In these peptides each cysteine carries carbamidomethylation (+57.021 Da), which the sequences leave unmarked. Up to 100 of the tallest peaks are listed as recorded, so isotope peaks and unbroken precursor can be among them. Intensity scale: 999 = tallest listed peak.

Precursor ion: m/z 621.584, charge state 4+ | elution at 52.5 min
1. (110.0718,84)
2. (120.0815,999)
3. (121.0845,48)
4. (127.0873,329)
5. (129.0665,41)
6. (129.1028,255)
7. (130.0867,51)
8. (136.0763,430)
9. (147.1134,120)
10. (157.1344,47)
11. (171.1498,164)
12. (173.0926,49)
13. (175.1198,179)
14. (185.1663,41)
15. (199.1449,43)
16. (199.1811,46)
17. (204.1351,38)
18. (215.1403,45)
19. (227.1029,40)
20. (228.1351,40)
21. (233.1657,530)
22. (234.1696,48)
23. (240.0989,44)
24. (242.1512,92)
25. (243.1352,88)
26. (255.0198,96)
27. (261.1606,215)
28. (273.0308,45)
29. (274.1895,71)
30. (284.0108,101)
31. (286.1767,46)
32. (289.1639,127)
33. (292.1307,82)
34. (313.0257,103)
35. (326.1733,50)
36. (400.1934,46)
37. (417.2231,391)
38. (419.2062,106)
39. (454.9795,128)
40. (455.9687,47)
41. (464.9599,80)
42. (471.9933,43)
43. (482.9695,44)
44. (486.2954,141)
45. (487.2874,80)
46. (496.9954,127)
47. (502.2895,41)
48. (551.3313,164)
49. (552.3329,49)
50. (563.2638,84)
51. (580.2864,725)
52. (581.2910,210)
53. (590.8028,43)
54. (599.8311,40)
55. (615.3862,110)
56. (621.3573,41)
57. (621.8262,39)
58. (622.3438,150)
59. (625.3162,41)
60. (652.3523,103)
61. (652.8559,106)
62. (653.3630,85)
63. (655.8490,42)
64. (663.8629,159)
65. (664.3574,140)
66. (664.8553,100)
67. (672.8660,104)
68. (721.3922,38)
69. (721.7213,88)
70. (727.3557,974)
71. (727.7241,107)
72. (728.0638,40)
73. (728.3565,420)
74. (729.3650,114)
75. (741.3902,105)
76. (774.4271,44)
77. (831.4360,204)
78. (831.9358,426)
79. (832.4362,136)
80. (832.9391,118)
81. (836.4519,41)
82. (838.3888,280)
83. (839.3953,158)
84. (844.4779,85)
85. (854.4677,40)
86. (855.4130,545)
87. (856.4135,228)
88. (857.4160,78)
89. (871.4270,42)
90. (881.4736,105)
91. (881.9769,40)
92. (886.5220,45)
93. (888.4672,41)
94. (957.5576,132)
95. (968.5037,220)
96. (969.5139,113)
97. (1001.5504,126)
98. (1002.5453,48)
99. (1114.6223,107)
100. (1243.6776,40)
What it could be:
#1 FLEQQNKLLETK[Carbamyl]LQFYQNR, firm, 99%
Mods: carbamylation on K12
Monoisotopic mass: 2482.2969 Da
Share of listed intensity explained: 58%
Backbone bonds with an ion: 13 of 18
Measured neutral mass: 2482.307 Da
What each peak is: 120.08 = immonium F | 121.08 = immonium F M+1 | 136.08 = immonium Y | 175.12 = y1 | 215.14 = int. LE-CO | 233.17 = a2 | 234.17 = a2 M+1 | 242.15 = int. LQ | 243.14 = int. LE | 261.16 = b2 | 289.16 = y2 | 292.13 = int. YQ | 400.19 = y3-NH3 | 417.22 = y3 | 563.26 = y4-NH3 | 580.29 = y4 | 581.29 = y4 M+1 | 663.86 = b11-H2O++ | 672.87 = b11++ | 727.36 = y5 | 728.36 = y5 M+1 | 729.37 = y5 M+2 | 838.39 = y6-NH3 | 839.40 = y6-NH3 M+1 | 855.41 = y6 | 856.41 = y6 M+1 | 857.42 = y6 M+2 | 871.43 = b7-NH3 | 888.47 = b7 | 968.50 = y7 | 969.51 = y7 M+1 | 1001.55 = b8 | 1002.55 = b8 M+1 | 1114.62 = b9 | 1243.68 = b10

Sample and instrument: Species: Homo sapiens. The sample was digested using trypsin. Fragmentation = HCD.